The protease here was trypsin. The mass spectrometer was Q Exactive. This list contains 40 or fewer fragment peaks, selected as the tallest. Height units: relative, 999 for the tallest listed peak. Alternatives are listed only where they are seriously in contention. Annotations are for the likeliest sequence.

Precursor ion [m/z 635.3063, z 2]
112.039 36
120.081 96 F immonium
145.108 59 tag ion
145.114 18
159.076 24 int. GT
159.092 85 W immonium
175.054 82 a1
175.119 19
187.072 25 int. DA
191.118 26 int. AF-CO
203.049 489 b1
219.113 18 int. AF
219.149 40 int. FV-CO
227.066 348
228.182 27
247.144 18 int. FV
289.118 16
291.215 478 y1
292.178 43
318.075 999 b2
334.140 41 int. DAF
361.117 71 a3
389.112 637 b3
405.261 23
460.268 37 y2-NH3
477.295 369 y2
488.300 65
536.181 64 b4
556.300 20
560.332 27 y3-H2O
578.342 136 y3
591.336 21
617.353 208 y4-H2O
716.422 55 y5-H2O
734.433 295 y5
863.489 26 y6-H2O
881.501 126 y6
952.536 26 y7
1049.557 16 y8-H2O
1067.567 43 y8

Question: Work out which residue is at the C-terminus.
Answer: K = lysine.

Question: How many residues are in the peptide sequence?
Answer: 9 residues.

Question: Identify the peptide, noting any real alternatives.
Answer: [Acetyl]-C[Carbamidomethyl]DAFVGTWK[iTRAQ4plex]
Probability: 0.99

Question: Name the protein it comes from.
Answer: Fatty acid-binding protein, adipocyte (Fabp4, P04117), residues 2 to 10.

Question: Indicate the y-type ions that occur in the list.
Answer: y1, y2, y3, y5, y6, y7 and y8.

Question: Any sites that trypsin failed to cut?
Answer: No missed cleavages.

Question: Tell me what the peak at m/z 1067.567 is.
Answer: m/z 1067.567, ion y8, the last 8 residues (DAFVGTWK), charge 1+.